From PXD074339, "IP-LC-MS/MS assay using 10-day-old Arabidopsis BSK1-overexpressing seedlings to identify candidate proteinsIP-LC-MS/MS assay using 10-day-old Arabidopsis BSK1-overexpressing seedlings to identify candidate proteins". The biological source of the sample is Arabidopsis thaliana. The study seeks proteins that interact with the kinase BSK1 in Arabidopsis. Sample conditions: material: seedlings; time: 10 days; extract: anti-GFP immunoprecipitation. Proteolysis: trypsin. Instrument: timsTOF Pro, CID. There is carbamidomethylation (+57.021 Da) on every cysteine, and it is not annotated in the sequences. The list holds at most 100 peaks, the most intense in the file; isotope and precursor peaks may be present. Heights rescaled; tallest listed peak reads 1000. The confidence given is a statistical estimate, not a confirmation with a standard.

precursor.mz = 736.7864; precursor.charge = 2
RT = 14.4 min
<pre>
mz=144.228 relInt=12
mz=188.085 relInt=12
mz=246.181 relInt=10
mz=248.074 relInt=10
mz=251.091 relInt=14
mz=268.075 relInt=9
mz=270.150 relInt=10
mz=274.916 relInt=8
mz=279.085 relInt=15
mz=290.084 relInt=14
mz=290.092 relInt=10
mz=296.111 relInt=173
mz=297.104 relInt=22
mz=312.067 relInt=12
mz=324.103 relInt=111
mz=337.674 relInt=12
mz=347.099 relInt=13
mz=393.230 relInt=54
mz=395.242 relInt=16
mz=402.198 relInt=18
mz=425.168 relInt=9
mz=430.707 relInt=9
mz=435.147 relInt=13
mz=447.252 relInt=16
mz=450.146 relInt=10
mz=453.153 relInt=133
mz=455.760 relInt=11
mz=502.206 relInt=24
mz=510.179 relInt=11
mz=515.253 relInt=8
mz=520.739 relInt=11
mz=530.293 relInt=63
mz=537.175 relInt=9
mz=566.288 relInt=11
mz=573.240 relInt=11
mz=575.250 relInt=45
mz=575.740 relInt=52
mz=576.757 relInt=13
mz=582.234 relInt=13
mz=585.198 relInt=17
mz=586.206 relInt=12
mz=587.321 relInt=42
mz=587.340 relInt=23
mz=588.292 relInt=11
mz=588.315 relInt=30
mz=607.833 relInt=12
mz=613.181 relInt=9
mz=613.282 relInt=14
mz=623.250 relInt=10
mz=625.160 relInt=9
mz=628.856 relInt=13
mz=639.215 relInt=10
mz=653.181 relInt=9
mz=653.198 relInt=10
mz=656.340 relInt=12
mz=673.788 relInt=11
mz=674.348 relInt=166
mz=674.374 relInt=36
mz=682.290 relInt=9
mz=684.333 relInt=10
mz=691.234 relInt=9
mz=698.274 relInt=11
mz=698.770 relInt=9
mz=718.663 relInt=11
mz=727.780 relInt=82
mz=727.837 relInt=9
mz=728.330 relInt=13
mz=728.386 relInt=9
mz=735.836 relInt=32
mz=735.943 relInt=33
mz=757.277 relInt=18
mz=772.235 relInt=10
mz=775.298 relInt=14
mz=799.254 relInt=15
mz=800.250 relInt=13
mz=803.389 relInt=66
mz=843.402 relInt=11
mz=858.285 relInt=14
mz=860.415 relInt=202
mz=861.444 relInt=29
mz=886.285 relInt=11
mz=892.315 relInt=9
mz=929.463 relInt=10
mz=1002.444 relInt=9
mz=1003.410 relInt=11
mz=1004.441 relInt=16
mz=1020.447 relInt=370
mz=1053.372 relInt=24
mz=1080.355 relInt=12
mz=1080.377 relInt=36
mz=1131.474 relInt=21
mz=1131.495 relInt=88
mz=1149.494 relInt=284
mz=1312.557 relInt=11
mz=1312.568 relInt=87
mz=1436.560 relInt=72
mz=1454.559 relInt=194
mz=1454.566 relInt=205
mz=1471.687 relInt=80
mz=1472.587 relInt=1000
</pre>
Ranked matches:
* CYECGESGHFAR [near certain, 99%]
Precursor error: -1.8 ppm; Share of listed intensity explained: 65%; Order taken from the database: F10-R12
Fragment annotation: {"290.084": "internal-EC", "296.111": "a2+", "324.103": "b2+", "337.674": "y6++", "393.230": "y3+", "402.198": "y7++", "430.707": "y8++", "435.147": "b3-H2O+", "453.153": "b3+", "502.206": "y9-NH3++", "530.293": "y4+", "575.250": "y10++", "587.321": "y5+", "613.181": "b4+", "656.340": "y6-H2O+", "674.348": "y6+", "727.780": "parent-H2O++", "799.254": "b6+", "800.250": "b6+ isotope", "803.389": "y7+", "843.402": "y8-NH3+", "858.285": "a7+", "860.415": "y8+", "886.285": "b7+", "1002.444": "y9-H2O+", "1003.410": "y9-NH3+", "1020.447": "y9+", "1080.355": "b9+", "1131.474": "y10-H2O+", "1149.494": "y10+", "1312.557": "y11+", "1472.587": "parent+"}